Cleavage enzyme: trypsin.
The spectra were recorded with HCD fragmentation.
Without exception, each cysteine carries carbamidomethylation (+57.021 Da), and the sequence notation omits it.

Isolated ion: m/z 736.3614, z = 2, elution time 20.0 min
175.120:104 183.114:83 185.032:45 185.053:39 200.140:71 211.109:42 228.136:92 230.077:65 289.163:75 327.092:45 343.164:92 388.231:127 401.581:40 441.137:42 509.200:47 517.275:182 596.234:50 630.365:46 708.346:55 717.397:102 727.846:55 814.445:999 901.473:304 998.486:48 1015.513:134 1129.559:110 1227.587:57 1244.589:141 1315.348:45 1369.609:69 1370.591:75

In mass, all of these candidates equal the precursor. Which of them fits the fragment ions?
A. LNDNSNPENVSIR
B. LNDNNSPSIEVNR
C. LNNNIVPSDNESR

The answer is B.

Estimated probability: 0.99
Peak labels: y1 175.120, y2 289.163, y3 388.231, y4 517.275, y5 630.365, y6 717.397, y7 814.445, y8 901.473, y9 1015.513, y10 1129.559, y11 1244.589, b2 228.136, b3 343.164, y9-NH3 998.486, b2-NH3 211.109, a2 200.140, precursor-NH3^2 727.846, int(ND) 230.077